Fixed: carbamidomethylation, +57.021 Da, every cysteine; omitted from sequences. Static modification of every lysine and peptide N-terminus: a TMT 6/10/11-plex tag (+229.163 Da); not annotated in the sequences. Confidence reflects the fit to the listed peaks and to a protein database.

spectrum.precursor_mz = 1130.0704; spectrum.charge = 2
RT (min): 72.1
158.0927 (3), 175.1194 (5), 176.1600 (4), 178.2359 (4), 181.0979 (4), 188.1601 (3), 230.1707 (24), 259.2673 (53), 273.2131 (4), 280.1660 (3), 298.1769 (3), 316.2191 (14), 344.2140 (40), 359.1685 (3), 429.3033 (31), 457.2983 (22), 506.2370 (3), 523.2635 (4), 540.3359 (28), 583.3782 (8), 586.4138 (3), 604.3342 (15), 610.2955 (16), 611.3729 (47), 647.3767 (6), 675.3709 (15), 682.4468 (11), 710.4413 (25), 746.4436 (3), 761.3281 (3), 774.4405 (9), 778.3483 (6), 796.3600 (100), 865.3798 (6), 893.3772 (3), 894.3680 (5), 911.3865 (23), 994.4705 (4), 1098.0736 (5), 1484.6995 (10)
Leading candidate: NIM[Oxidation]AVPTVYLN[Deamidated]GESFGSGR as its M+1 isotope, more likely than not
Labelled peaks:
mz,ion
175.1194,y_1
523.2635,y_5
610.2955,y_6
796.3600,y_8
911.3865,y_9
1484.6995,y_14
344.2140,b_1
457.2983,b_2
604.3342,b_3
675.3709,b_4
774.4405,b_5
158.0927,y_1-NH3
359.1685,y_4-NH3
506.2370,y_5-NH3
778.3483,y_8-H2O
893.3772,y_9-H2O
894.3680,y_9-NH3
540.3359,b_3-CH4SO
611.3729,b_4-CH4SO
710.4413,b_5-CH4SO
316.2191,a_1
429.3033,a_2
647.3767,a_4
746.4436,a_5
280.1660,int(VPT-H2O)
298.1769,int(VPT)
230.1707,intact tag

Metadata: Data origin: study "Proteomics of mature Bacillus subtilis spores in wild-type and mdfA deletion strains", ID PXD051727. The origin of the sample is Bacillus subtilis PY79. Sample conditions: strain: PY79; material: mature spores; extract: high pH reversed-phase peptide fraction; fraction: 4. The enzyme used for digestion was trypsin. Mass spectrometer: Orbitrap Fusion.